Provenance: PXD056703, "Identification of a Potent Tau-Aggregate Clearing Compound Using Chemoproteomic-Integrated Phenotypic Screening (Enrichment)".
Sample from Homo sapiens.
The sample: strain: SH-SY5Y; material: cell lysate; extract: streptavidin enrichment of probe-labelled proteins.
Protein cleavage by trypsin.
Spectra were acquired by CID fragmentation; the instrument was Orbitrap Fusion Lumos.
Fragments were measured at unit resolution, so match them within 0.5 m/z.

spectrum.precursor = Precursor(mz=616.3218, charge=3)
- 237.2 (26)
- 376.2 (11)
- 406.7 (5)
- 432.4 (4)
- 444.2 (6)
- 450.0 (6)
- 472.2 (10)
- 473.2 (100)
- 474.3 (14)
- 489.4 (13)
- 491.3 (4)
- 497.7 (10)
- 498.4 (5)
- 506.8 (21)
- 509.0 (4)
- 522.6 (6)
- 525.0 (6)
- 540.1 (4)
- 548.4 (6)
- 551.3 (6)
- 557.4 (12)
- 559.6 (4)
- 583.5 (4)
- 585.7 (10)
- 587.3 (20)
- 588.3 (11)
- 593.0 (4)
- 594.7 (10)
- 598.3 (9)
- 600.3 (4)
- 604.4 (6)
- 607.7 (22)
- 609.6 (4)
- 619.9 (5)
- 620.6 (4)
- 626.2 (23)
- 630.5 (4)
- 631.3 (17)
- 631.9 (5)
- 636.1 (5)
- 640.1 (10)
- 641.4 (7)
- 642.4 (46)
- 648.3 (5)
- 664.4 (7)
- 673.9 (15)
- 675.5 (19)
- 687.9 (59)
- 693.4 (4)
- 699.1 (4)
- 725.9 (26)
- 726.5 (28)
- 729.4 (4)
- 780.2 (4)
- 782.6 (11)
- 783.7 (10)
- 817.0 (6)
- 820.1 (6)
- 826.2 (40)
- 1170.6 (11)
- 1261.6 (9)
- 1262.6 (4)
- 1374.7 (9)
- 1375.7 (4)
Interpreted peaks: [(237.2, "y2²⁺"), (376.2, "y1"), (473.2, "y2 or b9²⁺"), (509.0, "y7²⁺"), (551.3, "b11²⁺"), (631.3, "b12²⁺"), (687.9, "b13²⁺"), (729.4, "y4-NH3"), (1261.6, "b12"), (1262.6, "b12+i"), (1374.7, "b13"), (1375.7, "b13+i")]
Ranking:
#1 WGLGGTC(+57.02)VNVGC(+57.02)IPK(+229.16) (0.35)